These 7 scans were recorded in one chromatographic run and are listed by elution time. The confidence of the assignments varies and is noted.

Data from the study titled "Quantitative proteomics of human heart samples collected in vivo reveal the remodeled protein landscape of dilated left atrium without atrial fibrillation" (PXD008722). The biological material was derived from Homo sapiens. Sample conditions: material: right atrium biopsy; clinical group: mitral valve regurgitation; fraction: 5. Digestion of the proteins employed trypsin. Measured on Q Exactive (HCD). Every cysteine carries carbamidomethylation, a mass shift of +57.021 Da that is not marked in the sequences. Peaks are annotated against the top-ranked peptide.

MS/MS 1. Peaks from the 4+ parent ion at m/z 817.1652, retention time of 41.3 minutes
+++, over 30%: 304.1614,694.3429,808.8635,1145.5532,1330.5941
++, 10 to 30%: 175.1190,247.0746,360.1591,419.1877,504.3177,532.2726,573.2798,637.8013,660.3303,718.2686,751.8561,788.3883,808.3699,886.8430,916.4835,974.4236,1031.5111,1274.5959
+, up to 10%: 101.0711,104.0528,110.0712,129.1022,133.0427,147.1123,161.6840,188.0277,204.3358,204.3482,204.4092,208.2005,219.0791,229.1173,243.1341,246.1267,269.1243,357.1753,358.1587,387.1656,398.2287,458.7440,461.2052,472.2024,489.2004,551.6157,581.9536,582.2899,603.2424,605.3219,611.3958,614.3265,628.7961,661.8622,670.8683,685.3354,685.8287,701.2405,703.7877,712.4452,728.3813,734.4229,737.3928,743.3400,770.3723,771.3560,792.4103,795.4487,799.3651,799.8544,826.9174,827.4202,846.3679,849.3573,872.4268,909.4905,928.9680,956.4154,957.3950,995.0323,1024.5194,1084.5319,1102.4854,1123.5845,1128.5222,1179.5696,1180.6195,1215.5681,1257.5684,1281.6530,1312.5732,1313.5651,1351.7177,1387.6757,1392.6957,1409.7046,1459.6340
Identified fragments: 147.11 -> y1 +K | 504.32 -> y4 +PFI | 795.45 -> y7 +PGH | 398.23 -> y7^2 | 909.49 -> y8 +N | 1024.52 -> y9 +D | 1123.58 -> y10 +V | 1180.62 -> y11 +G | 1281.65 -> y12 +T | 1409.70 -> y13 +Q | 611.40 -> b5 | 712.45 -> b6 +T | 614.33 -> b11^2 | 670.87 -> b12^2 +L | 728.38 -> b13^2 +D | 792.41 -> b14^2 +Q | 872.43 -> b15^2 +C | 581.95 -> b15^3 | 928.97 -> b16^2 +I | 129.10 -> y1-H2O | 582.29 -> y11-NH3^2 | 1392.70 -> y13-NH3 | 605.32 -> b11-H2O^2 | 661.86 -> b12-H2O^2 | 101.07 -> Imm-Q | 110.07 -> Imm-H | 133.04 -> Imm-C(cam)
Candidates:
1) LRNKVTPN[-17.0265]GYTLDQCIQTGVDNPGHPFIK (prob. 35%)

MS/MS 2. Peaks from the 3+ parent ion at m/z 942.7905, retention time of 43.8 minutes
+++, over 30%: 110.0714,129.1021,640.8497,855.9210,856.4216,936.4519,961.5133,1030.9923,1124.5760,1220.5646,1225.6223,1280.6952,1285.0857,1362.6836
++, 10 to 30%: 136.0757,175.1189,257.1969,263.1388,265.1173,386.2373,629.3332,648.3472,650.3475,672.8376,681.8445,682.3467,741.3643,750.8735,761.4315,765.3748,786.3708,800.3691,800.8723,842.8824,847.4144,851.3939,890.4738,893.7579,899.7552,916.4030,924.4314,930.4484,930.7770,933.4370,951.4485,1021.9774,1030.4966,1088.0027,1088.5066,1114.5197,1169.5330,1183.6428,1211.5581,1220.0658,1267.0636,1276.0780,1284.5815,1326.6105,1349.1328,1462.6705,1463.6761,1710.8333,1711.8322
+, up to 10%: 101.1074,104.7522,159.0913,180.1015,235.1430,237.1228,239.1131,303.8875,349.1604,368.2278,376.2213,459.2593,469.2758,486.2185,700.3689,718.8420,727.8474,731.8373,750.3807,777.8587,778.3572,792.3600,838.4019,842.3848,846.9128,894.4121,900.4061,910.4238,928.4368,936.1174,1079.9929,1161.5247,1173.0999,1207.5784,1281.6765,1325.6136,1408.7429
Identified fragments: 175.12 -> y1 +R | 648.35 -> y5 | 761.43 -> y6 +L | 890.47 -> y7 +E | 961.51 -> y8 +A | 1124.58 -> y9 +Y | 1225.62 -> y10 +T | 1362.68 -> y11 +H | 681.84 -> y11^2 | 750.38 -> y12^2 +H | 1710.83 -> y14 +PN | 855.92 -> y14^2 | 1030.50 -> y16^2 +WY | 1088.00 -> y17^2 +D | 1169.53 -> y18^2 +Y | 1220.07 -> y19^2 +T | 1284.58 -> y20^2 +E | 257.20 -> b2 +KK | 129.10 -> b2^2 | 386.24 -> b3 +E | 650.35 -> b5 +TY | 765.37 -> b6 +D | 951.45 -> b7 +W | 1114.52 -> b8 +Y | 1211.56 -> b9 +P | 1325.61 -> b10 +N | 1462.67 -> b11 +H | 731.84 -> b11^2 | 800.37 -> b12^2 +H | 672.84 -> y11-H2O^2 | 741.36 -> y12-H2O^2 | 846.91 -> y14-H2O^2 | 847.41 -> y14-NH3^2 | 928.44 -> y15-H2O^2 | 1021.98 -> y16-NH3^2 | 1276.08 -> y20-NH3^2 | 368.23 -> b3-H2O | 469.28 -> b4-H2O | 235.14 -> b4-H2O^2 | 933.44 -> b7-H2O | 842.38 -> b13-NH3^2 | 1079.99 -> b17-H2O^2 | 101.11 -> a1 | 936.12 -> p-H2O^3 | 936.45 -> p-NH3^3 | 237.12 -> int TY-CO | 239.11 -> int HT | 265.12 -> int TY | 349.16 -> int PNH | 486.22 -> int PNHH | 110.07 -> Imm-H | 136.08 -> Imm-Y | 159.09 -> Imm-W | 682.35 -> y11^2 isotope | 800.87 -> b12^2 isotope | 842.88 -> b13-NH3^2 isotope | 856.42 -> y14^2 isotope | 1030.99 -> y16^2 isotope | 1088.51 -> y17^2 isotope | 1220.56 -> y19^2 isotope | 1285.09 -> y20^2 isotope | 1326.61 -> b10 isotope | 1463.68 -> b11 isotope | 1711.83 -> y14 isotope
Candidates:
1) KKETYDWYPNHHTYAELMQTLR at M+2 (prob. 99%)
Formula: C128H186N34O37S | Taxon: Homo sapiens

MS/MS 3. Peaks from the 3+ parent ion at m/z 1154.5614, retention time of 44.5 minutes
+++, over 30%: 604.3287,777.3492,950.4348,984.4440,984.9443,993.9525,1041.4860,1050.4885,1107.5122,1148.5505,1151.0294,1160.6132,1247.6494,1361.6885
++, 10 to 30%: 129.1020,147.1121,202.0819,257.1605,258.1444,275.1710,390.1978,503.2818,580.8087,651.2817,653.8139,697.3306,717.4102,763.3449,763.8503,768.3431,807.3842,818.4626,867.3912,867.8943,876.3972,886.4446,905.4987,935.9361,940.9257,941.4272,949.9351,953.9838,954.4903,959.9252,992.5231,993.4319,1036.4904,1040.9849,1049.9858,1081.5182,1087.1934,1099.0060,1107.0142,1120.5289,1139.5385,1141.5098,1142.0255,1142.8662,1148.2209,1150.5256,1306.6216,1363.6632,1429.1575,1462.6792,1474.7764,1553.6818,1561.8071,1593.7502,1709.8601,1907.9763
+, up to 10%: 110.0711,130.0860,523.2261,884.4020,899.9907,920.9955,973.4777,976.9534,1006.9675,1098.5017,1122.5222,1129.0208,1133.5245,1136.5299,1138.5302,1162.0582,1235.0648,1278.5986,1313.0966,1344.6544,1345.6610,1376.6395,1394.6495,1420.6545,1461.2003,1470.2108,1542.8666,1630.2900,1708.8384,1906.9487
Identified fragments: 147.11 -> y1 +K | 275.17 -> y2 +Q | 390.20 -> y3 +D | 503.28 -> y4 +L | 604.33 -> y5 +T | 717.41 -> y6 +L | 818.46 -> y7 +T | 905.50 -> y8 +S | 992.52 -> y9 +S | 1160.61 -> y11 +PA | 580.81 -> y11^2 | 1247.65 -> y12 +S | 1361.69 -> y13 +N | 1474.78 -> y14 +L | 1561.81 -> y15 +S | 1906.95 -> y18 +PTF | 953.98 -> y18^2 | 1278.60 -> y24^2 | 202.08 -> b2 +SN | 523.23 -> b5 +PSH | 651.28 -> b6 +Q | 807.38 -> b7 +R | 1138.53 -> b10 +PFS | 1306.62 -> b12 +PA | 653.81 -> b12^2 | 697.33 -> b13^2 +S | 1553.68 -> b14 +C | 777.35 -> b14^2 | 876.40 -> b16^2 +PT | 949.94 -> b17^2 +F | 993.43 -> b18^2 +S | 1049.99 -> b19^2 +L | 1107.01 -> b20^2 +N | 1150.53 -> b21^2 +S | 129.10 -> y1-H2O | 130.09 -> y1-NH3 | 257.16 -> y2-H2O | 258.14 -> y2-NH3 | 1344.65 -> y13-NH3 | 1120.53 -> b10-H2O | 1376.64 -> b13-NH3 | 768.34 -> b14-H2O^2 | 867.39 -> b16-H2O^2 | 867.89 -> b16-NH3^2 | 940.93 -> b17-H2O^2 | 941.43 -> b17-NH3^2 | 984.44 -> b18-H2O^2 | 984.94 -> b18-NH3^2 | 1040.98 -> b19-H2O^2 | 1041.49 -> b19-NH3^2 | 1098.50 -> b20-NH3^2 | 1141.51 -> b21-H2O^2 | 1142.03 -> b21-NH3^2 | 1313.10 -> b25-NH3^2 | 1470.21 -> b28-H2O^2 | 1148.22 -> p-NH3^3 | 110.07 -> Imm-H | 950.43 -> b17^2 isotope | 954.49 -> y18^2 isotope | 1050.49 -> b19^2 isotope | 1099.01 -> b20-NH3^2 isotope | 1107.51 -> b20^2 isotope | 1139.54 -> b10 isotope | 1148.55 -> p-NH3^3 isotope | 1151.03 -> b21^2 isotope | 1345.66 -> y13-NH3 isotope
Candidates:
1) SNPSHQRPFSPASCPTFSLNSPASSTLTLDQK at M+2 (prob. 95%)
2) SNPSHQRPFSPASCPTFSLN[+0.9840]SPASSTLTLDQK at M+1 (prob. 5%)
Formula: C148H231N43O51S | Taxon: Homo sapiens

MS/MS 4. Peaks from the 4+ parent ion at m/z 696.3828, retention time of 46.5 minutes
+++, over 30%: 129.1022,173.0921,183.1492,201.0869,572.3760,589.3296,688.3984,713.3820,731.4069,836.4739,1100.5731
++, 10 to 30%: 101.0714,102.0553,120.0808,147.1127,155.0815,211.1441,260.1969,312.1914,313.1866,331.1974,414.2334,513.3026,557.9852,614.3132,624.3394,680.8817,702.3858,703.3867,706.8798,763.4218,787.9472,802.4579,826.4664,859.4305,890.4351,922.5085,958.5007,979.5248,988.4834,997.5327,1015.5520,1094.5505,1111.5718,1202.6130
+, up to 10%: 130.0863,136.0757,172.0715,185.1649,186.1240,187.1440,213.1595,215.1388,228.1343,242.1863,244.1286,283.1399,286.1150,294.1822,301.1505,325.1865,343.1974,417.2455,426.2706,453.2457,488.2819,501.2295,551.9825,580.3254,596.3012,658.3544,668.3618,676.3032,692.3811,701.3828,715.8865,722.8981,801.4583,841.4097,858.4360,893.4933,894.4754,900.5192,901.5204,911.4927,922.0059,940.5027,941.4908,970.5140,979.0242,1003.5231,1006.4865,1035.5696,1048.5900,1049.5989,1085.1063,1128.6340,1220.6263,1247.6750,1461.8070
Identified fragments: 147.11 -> y1 +K | 260.20 -> y2 +L | 1247.68 -> y12 | 624.34 -> y12^2 | 680.88 -> y13^2 +L | 1461.81 -> y14 +T | 731.41 -> y14^2 | 1035.57 -> b9 | 713.38 -> b19^3 | 129.10 -> y1-H2O | 130.09 -> y1-NH3 | 242.19 -> y2-H2O | 911.49 -> y9-NH3 | 722.90 -> y14-NH3^2 | 701.38 -> b12-H2O^2 | 136.08 -> Imm-Y
Candidates:
1) HLPPRTIGYPWTLVYGTGKHGTSLK at M+3 (prob. 80%)

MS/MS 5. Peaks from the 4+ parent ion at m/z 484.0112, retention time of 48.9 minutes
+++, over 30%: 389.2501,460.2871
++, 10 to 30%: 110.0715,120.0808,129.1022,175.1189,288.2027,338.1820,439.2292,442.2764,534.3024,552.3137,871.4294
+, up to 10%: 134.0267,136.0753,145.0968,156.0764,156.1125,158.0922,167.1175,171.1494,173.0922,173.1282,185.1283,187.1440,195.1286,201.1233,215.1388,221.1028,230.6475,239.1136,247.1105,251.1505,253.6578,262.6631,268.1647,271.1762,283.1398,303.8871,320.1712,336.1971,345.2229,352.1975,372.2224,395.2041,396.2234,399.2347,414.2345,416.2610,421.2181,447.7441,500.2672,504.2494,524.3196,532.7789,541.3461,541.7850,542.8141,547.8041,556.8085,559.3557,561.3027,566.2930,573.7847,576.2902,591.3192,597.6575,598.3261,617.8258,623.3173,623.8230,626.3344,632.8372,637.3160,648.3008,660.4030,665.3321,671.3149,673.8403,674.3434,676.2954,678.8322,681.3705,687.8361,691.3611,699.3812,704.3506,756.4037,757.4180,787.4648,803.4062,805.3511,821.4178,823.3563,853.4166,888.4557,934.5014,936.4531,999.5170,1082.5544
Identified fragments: no ion series assigned
Candidates: none found

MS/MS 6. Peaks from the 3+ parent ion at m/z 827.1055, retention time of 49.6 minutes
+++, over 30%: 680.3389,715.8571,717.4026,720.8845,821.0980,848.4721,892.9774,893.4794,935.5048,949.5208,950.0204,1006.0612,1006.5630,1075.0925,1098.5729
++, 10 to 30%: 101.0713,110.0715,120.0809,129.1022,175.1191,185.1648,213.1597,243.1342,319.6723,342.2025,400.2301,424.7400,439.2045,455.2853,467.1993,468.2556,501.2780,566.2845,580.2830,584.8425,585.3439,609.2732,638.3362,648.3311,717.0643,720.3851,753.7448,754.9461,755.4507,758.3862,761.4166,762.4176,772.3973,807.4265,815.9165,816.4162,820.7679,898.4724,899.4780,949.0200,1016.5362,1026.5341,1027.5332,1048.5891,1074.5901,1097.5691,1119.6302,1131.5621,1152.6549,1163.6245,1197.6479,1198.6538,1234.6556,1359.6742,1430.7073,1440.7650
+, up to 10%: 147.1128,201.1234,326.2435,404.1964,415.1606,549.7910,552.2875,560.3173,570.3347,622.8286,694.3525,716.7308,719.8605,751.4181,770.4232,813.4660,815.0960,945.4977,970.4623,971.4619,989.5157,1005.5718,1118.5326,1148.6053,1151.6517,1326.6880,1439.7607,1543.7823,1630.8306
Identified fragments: 175.12 -> y1 +R | 400.23 -> y3 +PQ | 501.28 -> y4 +T | 638.34 -> y5 +H | 319.67 -> y5^2 | 751.42 -> y6 +I | 848.47 -> y7 +P | 424.74 -> y7^2 | 935.50 -> y8 +S | 468.26 -> y8^2 | 1048.59 -> y9 +L | 1119.63 -> y10 +A | 560.32 -> y10^2 | 1234.66 -> y11 +D | 570.33 -> b5 | 717.40 -> b6 +F | 945.50 -> b8 +PM | 1016.54 -> b9 +A | 1131.56 -> b10 +D | 566.28 -> b10^2 | 622.83 -> b11^2 +L | 1359.67 -> b12 +D | 680.34 -> b12^2 | 1430.71 -> b13 +A | 715.86 -> b13^2 | 1543.78 -> b14 +L | 772.40 -> b14^2 | 1630.83 -> b15 +S | 815.92 -> b15^2 | 989.52 -> b18^2 +PIH | 820.77 -> p-H2O^3 | 821.10 -> p-NH3^3 | 201.12 -> int LS | 101.07 -> Imm-Q | 110.07 -> Imm-H | 120.08 -> Imm-F | 816.42 -> b15^2 isotope
Candidates:
1) RKGVEFPMADLDALSPIHTPQR at M+1 (prob. 99%)
Formula: C109H176N32O32S | Taxon: Homo sapiens

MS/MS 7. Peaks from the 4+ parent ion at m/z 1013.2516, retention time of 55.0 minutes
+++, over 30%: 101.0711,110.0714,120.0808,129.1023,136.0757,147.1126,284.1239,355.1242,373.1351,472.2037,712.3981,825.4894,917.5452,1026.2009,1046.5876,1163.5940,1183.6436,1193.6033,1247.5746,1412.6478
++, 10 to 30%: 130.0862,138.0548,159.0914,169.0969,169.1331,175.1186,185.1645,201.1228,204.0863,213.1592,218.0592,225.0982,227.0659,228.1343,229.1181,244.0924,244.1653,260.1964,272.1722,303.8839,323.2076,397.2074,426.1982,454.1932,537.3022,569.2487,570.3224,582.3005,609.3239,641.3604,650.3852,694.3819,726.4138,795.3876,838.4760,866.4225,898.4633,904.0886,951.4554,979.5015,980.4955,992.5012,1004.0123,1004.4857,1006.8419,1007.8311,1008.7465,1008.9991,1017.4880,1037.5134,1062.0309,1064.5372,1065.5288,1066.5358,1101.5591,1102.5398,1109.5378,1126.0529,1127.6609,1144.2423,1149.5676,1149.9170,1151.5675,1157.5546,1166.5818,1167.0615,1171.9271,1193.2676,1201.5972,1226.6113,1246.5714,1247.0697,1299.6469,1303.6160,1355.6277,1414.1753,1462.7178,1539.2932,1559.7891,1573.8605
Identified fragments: 147.11 -> y1 +K | 260.20 -> y2 +L | 537.30 -> y4 +YN | 650.39 -> y5 +L | 917.55 -> y8 +PAV | 1046.59 -> y9 +E | 1183.64 -> y10 +H | 1126.05 -> y19^2 | 1026.20 -> y26^3 | 1193.27 -> y30^3 | 373.14 -> b3 +EDQ | 472.20 -> b4 +V | 129.10 -> y1-H2O | 130.09 -> y1-NH3 | 227.07 -> b2-H2O | 355.12 -> b3-H2O | 454.19 -> b4-H2O | 1008.75 -> p-NH3^4 | 323.21 -> int PPK | 397.21 -> int EPAV | 101.07 -> Imm-Q | 110.07 -> Imm-H | 120.08 -> Imm-F | 136.08 -> Imm-Y | 1009.00 -> p-NH3^4 isotope | 1193.60 -> y30^3 isotope
Candidates:
1) EDQVMQQNPPKFDKIEDMAM[+15.9949]LTFLHEPAVLYNLK at M+1 (prob. 45%)
2) EDQVMQQNPPKFDKIEDM[+15.9949]AMLTFLHEPAVLYNLK at M+1 (prob. 30%)
3) EDQVMQQN[+0.9840]PPKFDKIEDMAM[+15.9949]LTFLHEPAVLYNLK (prob. 5%)
Taxon: Homo sapiens